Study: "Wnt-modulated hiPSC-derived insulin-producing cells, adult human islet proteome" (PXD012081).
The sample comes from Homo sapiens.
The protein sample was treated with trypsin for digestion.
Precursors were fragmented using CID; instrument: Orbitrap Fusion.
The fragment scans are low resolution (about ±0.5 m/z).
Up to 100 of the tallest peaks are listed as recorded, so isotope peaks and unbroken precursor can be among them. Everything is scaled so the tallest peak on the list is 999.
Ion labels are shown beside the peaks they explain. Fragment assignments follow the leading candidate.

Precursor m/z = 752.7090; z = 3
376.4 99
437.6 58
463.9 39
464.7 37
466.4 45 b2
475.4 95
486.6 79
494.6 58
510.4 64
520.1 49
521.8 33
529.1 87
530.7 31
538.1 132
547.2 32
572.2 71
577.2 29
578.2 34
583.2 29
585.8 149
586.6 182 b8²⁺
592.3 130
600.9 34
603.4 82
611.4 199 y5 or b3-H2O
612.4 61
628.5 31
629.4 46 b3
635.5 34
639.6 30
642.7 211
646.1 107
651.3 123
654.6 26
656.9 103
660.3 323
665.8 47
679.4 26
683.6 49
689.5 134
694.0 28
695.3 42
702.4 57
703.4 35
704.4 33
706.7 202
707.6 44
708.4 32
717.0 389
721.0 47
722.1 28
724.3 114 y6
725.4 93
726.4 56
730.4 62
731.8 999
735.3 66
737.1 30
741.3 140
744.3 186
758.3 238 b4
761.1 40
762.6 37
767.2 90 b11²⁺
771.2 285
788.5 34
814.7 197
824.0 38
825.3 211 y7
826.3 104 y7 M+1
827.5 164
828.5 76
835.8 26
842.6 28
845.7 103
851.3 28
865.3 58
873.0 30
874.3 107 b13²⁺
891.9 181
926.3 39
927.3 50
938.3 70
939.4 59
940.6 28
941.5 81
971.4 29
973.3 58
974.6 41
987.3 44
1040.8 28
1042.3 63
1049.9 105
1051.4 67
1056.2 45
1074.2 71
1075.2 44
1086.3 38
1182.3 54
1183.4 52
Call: (+229.16)-VHYEN(+0.98)NSPFLTITSM(+15.99)TR (50%) or (+229.16)-VHYENN(+0.98)SPFLTITSM(+15.99)TR (45%)
Positional isomers that this scan does not fully resolve.
Protein: Dolichyl-diphosphooligosaccharide--protein glycosyltransferase subunit 1 (RPN1, P04843)
Position in protein: 216-232